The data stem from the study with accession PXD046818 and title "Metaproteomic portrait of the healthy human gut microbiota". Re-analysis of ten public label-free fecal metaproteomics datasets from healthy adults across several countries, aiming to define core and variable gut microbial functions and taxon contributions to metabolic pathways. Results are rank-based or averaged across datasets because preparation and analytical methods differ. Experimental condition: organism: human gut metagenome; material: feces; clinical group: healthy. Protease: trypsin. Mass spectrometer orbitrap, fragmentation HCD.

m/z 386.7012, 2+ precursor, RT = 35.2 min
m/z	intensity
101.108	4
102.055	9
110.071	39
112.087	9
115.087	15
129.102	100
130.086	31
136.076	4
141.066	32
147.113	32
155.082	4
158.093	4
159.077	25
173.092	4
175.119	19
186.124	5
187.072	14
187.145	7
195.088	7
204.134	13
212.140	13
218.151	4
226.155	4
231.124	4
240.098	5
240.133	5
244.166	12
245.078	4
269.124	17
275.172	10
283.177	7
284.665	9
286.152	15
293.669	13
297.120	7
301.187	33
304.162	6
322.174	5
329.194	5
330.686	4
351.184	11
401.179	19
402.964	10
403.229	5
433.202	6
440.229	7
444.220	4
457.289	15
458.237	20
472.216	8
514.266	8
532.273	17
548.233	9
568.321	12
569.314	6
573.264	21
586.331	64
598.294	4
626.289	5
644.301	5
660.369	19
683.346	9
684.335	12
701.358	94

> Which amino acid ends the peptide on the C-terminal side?
Lysine, symbol K.

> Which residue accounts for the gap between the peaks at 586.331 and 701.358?
The gap amounts to 115.027; the matching residue is aspartate (D) at residue mass 115.027.

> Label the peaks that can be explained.
147.113	y1
204.134	y2
301.187	y3
457.289	y4
586.331	y5
293.669	y5^2
701.358	y6
351.184	y6^2
187.072	b2
472.216	b4
626.289	b6
129.102	y1-18
130.086	y1-17
186.124	y2-18
283.177	y3-18
568.321	y5-18
284.665	y5-18^2
683.346	y6-18
684.335	y6-17
159.077	a2
444.220	a4
598.294	a6
155.082	internal PG
245.078	internal DE
286.152	internal ER
401.179	internal DER
440.229	internal ERPG
101.108	immonium K
102.055	immonium E
112.087	immonium R-17

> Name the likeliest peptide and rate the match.
ADERPGK (very strong, 99%)